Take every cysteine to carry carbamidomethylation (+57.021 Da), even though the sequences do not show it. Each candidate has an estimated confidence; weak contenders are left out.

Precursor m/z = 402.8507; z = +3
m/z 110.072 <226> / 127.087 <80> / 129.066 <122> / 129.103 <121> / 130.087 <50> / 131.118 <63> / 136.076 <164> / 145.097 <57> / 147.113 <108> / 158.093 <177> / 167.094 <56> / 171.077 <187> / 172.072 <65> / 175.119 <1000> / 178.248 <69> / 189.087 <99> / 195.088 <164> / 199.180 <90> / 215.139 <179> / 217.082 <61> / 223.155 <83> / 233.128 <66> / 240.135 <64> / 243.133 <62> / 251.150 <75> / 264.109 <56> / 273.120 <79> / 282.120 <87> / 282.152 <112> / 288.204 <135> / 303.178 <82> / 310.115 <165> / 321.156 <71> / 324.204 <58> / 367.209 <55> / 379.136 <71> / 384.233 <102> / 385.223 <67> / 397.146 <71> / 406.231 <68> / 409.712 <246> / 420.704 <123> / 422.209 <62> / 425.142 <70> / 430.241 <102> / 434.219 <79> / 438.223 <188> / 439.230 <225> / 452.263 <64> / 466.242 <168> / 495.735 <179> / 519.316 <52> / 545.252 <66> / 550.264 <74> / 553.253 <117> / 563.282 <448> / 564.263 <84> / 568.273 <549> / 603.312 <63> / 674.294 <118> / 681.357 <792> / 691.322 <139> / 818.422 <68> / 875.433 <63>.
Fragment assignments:
175.119  y1
439.230  y3
568.273  y4
681.357  y5
818.422  y6
409.712  y6 2+
875.433  y7
438.223  y7 2+
495.735  y8 2+
553.253  y9 2+
217.082  b2
158.093  y1-NH3
321.156  y2-NH3
550.264  y4-H2O
189.087  a2
167.094  internal GH-CO
195.088  internal GH
215.139  internal LE-CO
223.155  internal HL-CO
243.133  internal LE
251.150  internal HL
310.115  internal DGH
425.142  internal DDGH
110.072  H immonium
136.076  Y immonium
Proposed sequence: TDDGHLETYR
Assignment confidence: 99%
Chemical formula: C50H75N15O20
Calculated monoisotopic mass: 1205.5313 Da
Precursor mass error: -0.8 ppm
Protein: DNA-directed RNA polymerase subunit beta (rpoB, A0A1J5P594)
Position in protein: 614-623
Species: Neomoorella thermoacetica
Precursor neutral mass: 1205.530 Da

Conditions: The origin of the sample is Moorella thermoacetica ATCC 39073. Recorded for this sample: strain: ATCC 39073. Enzyme used for proteolysis: trypsin. These are HCD spectra acquired on Orbitrap Fusion Lumos.